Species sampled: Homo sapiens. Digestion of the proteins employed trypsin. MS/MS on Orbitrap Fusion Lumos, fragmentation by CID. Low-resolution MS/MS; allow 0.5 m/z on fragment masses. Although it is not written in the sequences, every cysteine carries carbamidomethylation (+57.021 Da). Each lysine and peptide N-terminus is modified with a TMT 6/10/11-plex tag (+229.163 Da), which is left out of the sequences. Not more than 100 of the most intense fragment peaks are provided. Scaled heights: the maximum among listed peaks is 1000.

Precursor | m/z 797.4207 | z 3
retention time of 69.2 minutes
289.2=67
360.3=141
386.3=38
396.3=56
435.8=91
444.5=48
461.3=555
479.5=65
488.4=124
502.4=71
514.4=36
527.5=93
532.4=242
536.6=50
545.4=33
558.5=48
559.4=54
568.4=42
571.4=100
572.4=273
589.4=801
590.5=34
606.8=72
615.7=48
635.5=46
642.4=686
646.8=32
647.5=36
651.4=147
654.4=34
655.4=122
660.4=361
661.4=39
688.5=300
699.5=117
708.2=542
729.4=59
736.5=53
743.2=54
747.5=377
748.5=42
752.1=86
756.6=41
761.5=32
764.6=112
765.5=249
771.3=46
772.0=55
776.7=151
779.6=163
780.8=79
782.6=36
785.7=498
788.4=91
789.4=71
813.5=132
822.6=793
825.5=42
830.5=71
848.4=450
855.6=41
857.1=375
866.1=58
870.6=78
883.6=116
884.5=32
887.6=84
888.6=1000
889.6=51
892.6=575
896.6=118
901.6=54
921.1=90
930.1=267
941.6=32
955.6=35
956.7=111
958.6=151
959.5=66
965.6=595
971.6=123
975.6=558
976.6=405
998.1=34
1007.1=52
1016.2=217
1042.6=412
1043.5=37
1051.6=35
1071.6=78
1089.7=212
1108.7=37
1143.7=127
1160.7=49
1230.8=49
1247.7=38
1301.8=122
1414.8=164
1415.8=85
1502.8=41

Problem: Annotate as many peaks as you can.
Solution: 289.2 = y2, 360.3 = y3, 461.3 = y4, 532.4 = y5, 660.4 = y7, 747.5 = y8, 848.4 = y9, 976.6 = y10, 1089.7 = y11, 545.4 = y11 2+, 1160.7 = y12, 1247.7 = y13, 1502.8 = y16, 752.1 = y16 2+, 502.4 = b3, 688.5 = b5, 888.6 = b7, 975.6 = b8, 488.4 = b8 2+, 1143.7 = b10, 1230.8 = b11, 1301.8 = b12, 1414.8 = b13, 708.2 = b13 2+, 772.0 = b14 2+, 822.6 = b15 2+, 866.1 = b16 2+, 930.1 = b18 2+, 965.6 = b19 2+, 1016.2 = b20 2+, 1108.7 = b22 2+, 514.4 = y5-H2O, 729.4 = y8-H2O, 830.5 = y9-H2O, 1071.6 = y11-H2O, 971.6 = y21-H2O 2+, 870.6 = b7-H2O, 813.5 = b15-H2O 2+, 857.1 = b16-H2O 2+, 921.1 = b18-H2O 2+, 956.7 = b19-H2O 2+, 1042.6 = b21-H2O 2+, 761.5 = a6, 571.4 = b4-H2O or y6-H2O, 589.4 = y6 or b4, 642.4 = b12-H2O 2+ or y7-H2O, 892.6 = b17-H2O 2+ or y19-H2O 2+, 958.6 = b8-NH3 or y10-H2O, 661.4 = y7 M+1, 748.5 = y8 M+1, 889.6 = b7 M+1

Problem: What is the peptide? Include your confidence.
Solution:
1) NSASVTVSPASAIQTSAGATANR	99%

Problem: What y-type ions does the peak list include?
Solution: y2, y3, y4, y5, y7, y8, y9, y10, y11, y12, y13 and y16.